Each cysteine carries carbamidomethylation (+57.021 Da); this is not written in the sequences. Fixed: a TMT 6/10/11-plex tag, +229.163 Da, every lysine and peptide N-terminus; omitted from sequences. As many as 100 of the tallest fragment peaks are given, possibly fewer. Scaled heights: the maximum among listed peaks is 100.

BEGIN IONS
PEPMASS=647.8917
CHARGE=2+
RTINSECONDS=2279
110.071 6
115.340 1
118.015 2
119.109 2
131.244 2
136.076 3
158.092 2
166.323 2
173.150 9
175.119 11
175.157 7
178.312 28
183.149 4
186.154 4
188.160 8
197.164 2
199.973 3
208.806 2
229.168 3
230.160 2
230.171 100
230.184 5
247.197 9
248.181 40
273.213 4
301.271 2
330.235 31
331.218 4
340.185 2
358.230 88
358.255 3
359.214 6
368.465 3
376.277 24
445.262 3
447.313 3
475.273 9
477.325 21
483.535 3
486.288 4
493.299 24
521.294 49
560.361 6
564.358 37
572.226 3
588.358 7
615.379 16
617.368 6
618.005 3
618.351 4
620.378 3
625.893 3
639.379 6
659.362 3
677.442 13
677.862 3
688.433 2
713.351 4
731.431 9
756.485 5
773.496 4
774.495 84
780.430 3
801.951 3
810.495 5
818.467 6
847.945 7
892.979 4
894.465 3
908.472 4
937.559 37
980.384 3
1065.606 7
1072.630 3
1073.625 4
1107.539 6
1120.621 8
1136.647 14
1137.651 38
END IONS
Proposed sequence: QYPISTK (99%)
Mods: only the fixed ones | Calculated mass: 1293.7698 Da | Error: -0.8 ppm | Explained intensity: 59% | Cleavages seen: 6 of 6 | Measured neutral mass: 1293.769 Da
Marked peaks: Imm-Y at 136.08 | intact tag at 230.17 | a1 at 330.24 | b1 at 358.23 | y1 at 376.28 | y2 at 477.33 | a2 at 493.30 | b2 at 521.29 | y3 at 564.36 | b3 at 618.35 | precursor-NH3²⁺ at 639.38 | y4 at 677.44 | b4 at 731.43 | y5-H2O at 756.49 | y5 at 774.50 | b5 at 818.47 | y6 at 937.56

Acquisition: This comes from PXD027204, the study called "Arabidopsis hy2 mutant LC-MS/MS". The material is from Arabidopsis thaliana. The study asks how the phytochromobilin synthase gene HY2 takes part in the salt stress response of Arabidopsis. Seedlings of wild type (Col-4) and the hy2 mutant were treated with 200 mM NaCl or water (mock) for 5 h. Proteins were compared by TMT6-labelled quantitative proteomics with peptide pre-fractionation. Experimental condition: strain: Col-4; material: seedlings; genotype: wild type; medium: half-strength Murashige and Skoog, 1% sucrose, agar; fraction: 5. Peptides were produced with trypsin as the protease. MS instrument: Orbitrap Fusion Lumos | fragmentation: HCD.